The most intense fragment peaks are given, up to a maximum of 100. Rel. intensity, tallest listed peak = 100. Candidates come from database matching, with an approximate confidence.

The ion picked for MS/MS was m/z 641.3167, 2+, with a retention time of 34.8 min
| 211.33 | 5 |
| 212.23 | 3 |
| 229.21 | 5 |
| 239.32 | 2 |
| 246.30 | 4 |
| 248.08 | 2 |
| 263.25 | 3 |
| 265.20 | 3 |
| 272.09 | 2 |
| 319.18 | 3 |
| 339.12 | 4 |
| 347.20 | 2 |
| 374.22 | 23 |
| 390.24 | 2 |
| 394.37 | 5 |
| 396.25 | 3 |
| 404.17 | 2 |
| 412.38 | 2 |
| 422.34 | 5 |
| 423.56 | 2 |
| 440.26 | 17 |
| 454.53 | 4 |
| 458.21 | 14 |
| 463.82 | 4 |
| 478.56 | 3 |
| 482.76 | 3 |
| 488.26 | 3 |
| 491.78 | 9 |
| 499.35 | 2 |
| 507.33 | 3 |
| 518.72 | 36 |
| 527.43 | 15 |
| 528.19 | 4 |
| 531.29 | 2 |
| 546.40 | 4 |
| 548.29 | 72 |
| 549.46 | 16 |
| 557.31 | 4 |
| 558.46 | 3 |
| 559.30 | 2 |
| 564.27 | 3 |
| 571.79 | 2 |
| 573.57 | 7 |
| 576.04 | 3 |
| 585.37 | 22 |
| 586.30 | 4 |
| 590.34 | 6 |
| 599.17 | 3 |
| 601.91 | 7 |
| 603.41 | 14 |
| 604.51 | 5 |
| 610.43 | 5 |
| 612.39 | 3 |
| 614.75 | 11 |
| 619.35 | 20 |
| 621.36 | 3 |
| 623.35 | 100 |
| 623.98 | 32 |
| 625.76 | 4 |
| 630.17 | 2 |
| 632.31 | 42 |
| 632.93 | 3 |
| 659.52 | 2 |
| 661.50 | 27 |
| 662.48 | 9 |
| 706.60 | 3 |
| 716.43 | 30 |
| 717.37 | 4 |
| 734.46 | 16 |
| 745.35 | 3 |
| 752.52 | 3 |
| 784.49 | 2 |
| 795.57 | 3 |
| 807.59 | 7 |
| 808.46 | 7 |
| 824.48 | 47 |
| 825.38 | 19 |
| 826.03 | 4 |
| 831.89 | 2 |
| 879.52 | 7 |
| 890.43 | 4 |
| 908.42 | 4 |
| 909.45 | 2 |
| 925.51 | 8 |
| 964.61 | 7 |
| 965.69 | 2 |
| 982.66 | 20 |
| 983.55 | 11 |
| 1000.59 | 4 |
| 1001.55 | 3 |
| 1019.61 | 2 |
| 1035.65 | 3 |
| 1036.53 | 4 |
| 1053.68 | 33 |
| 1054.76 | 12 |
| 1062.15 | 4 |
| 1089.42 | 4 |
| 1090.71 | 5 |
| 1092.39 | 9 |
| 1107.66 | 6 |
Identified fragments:
246.30: y2 +AR
374.22: y3 +Q
548.29: y4 +C[Propionamide]
661.50: y5 +L
824.48: y6 +Y
925.51: y7 +T
982.66: y8 +G
491.78: y8²⁺
1053.68: y9 +A
527.43: y9²⁺
458.21: b5
621.36: b6 +Y
734.46: b7 +L
1107.66: b10 +C[Propionamide]QA
531.29: y4-NH3
964.61: y8-H2O
1035.65: y9-H2O
440.26: b5-H2O
603.41: b6-H2O
716.43: b7-H2O
890.43: b8-H2O
1019.61: b9-NH3
632.31: precursor-H2O²⁺
549.46: y4+i
604.51: b6-H2O+i
662.48: y5+i
717.37: b7-H2O+i
825.38: y6+i
965.69: y8-H2O+i
983.55: y8+i
1054.76: y9+i
Best candidate: EVAGTYLC[Propionamide]QAR
Match confidence: 90%
Could also be: -
Mods: propionamide on C8 | Formula: C54H88N16O18S | Bonds covered: 9 of 10 | From protein: Intercellular adhesion molecule 1 (ICAM1, P33729) | Location: 446-456 | Organism: Canis lupus

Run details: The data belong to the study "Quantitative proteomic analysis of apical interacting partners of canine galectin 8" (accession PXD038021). The sample was sourced from Canis lupus familiaris. The sample: treatment: GST-galectin 8 pull-down; extract: apical biotinylation and two-step affinity purification. Cleaved with trypsin. The instrument in this experiment was LTQ Orbitrap Elite; ions were fragmented by CID. Fragments were measured at unit resolution, so match them within 0.5 m/z.